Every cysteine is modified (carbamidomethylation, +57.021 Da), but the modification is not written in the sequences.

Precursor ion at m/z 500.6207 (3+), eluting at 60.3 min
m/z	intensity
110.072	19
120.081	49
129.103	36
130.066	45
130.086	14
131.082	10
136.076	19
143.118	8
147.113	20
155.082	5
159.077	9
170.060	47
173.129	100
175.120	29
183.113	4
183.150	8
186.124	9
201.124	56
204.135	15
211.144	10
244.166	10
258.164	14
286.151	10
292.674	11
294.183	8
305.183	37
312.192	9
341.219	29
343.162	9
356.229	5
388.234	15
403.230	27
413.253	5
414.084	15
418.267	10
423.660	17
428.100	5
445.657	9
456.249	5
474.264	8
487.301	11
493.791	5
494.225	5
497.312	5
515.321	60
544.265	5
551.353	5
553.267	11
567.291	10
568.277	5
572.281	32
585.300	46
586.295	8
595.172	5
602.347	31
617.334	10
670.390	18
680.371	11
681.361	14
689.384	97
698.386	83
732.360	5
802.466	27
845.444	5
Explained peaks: 147.113: y1 | 204.135: y2 | 305.183: y3 | 418.267: y4 | 515.321: y5 | 258.164: y5^2 | 602.347: y6 | 689.384: y7 | 802.466: y8 | 356.229: b3 | 413.253: b4 | 585.300: b6 | 698.386: b7 | 129.103: y1-H2O | 130.086: y1-NH3 | 186.124: y2-H2O | 201.124: y4-NH3^2 | 497.312: y5-H2O | 292.674: y6-H2O^2 | 567.291: b6-H2O | 568.277: b6-NH3 | 680.371: b7-H2O | 681.361: b7-NH3 | 670.390: a7 | 131.082: int TG-CO | 159.077: int TG | 183.150: int PL-CO | 211.144: int PL | 294.183: int PLT-H2O | 312.192: int PLT | 343.162: int IGN[Deamidated]G
Possible identities:
#1 KNIGN[Deamidated]GIISSPLTGK | very high, 98%
Modified residues: deamidation on N5
Formula: C65H114N18O22
Theoretical neutral mass: 1498.8355 Da
Mass error: +3.2 ppm
Matched intensity: 55%
Bond coverage: 11 of 14
Source protein: Ubiquitin carboxyl-terminal hydrolase 36 (USP36, Q9P275)
Protein's organism: Homo sapiens

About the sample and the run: Sample origin: Homo sapiens. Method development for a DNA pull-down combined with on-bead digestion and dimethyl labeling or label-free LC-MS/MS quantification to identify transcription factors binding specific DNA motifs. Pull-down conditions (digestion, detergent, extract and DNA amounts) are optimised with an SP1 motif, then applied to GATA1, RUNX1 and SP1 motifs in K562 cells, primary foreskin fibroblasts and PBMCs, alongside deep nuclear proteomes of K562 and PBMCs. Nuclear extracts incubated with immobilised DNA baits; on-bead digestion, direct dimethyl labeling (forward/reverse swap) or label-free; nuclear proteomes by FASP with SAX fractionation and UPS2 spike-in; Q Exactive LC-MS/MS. The sample: treatment: SP1 motif DNA; method: label-free; digestion: trypsin and LysC. The digestion used trypsin. The fragmentation method was HCD.